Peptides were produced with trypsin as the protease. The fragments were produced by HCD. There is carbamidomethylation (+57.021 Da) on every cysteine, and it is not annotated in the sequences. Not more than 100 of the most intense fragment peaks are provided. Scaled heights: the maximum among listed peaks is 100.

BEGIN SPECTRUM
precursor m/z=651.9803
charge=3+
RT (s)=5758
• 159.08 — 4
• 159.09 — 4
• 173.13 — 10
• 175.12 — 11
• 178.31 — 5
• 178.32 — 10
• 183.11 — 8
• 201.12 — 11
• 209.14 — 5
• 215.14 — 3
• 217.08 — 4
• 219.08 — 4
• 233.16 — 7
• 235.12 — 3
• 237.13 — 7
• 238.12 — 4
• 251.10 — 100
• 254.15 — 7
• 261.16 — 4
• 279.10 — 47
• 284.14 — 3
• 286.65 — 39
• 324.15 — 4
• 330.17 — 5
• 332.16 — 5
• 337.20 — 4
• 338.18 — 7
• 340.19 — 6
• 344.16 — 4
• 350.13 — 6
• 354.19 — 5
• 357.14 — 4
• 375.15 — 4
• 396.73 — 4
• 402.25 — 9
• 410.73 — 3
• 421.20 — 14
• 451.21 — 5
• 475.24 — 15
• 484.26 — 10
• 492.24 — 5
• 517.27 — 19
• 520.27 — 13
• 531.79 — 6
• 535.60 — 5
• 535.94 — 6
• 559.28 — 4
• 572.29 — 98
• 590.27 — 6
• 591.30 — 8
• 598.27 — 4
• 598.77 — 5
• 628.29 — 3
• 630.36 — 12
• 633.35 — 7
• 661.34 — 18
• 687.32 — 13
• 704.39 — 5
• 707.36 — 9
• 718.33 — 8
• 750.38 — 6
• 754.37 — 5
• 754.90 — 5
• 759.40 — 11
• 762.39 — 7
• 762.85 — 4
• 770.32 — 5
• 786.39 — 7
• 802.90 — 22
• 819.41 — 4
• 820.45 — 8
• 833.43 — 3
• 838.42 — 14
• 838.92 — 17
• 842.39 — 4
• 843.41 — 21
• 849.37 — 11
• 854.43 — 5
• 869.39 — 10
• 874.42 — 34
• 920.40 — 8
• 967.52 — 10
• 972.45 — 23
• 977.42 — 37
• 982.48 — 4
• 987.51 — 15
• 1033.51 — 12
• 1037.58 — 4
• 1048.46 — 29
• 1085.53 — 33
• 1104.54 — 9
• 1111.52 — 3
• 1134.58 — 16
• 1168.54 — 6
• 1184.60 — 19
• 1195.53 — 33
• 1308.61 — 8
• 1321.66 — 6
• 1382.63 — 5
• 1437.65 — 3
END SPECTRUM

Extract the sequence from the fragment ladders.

Precursor (3+) at m/z 651.9803: neutral mass 1952.919 Da.

The y ions, taken from the C-terminus, build up from water plus a proton (19.018):
y1 175.12: +156.10 = R
y2 338.18: +163.06 = Y
y3 475.24: +137.06 = H
y4 572.29: +97.05 = P
y5 687.32: +115.03 = D
y6 786.39: +99.07 = V
y7 843.41: +57.02 = G
y8 972.45: +129.04 = E
y9 1085.53: +113.08 = L/I
y10 1184.60: +99.07 = V
y11 1321.66: +137.06 = H
Difference between MH+ and the last y ion: 632.27 = residues not identified by this step

For the b series, read from the N-terminus and start from a proton (1.007):
b2 279.10: +278.09 = a gap that could be D + Y, or F + M, or M + M(+15.99)
b3 350.13: +71.03 = A
b 770.32: +420.19 = residues not identified by this step
b 869.39: +99.07 = V
b 982.48: +113.09 = L/I
b 1111.52: +129.04 = E
b 1168.54: +57.02 = G
b 1382.63: +214.09 = a gap that could be D + V

Across the two ladders, b 350.13 to the complement of y 1321.66: 283.14 = a gap that could be P + W

Sequence with mass gaps: (278.09 Da)A(283.14 Da)HVLEGVDPHYR. Each L may be isoleucine.

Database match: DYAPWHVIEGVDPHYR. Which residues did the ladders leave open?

278.09 Da is DY, whose residues add up to 278.090.
283.14 Da is PW, whose residues add up to 283.132.
Total: 1952.917 Da calculated, 1952.919 Da from the precursor.

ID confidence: 0.99
Ion assignments: 175.12 -> y1, 338.18 -> y2, 475.24 -> y3, 238.12 -> y3++, 572.29 -> y4, 286.65 -> y4++, 687.32 -> y5, 344.16 -> y5++, 786.39 -> y6, 843.41 -> y7, 972.45 -> y8, 1085.53 -> y9, 1184.60 -> y10, 1321.66 -> y11, 661.34 -> y11++, 754.37 -> y12++, 802.90 -> y13++, 535.60 -> y13+++, 838.42 -> y14++, 559.28 -> y14+++, 279.10 -> b2, 350.13 -> b3, 770.32 -> b6, 869.39 -> b7, 982.48 -> b8, 1111.52 -> b9, 1168.54 -> b10, 1382.63 -> b12, 251.10 -> a2, 209.14 -> int(HV-CO), 235.12 -> int(PH), 237.13 -> int(HV), 284.14 -> int(PW), 324.15 -> int(WH), 421.20 -> int(PWH), 492.24 -> int(APWH), 520.27 -> int(PWHV), 633.35 -> int(PWHVI), 762.39 -> int(PWHVIE), 159.09 -> imm(W), 535.94 -> y13+++ M+1, 838.92 -> y14++ M+1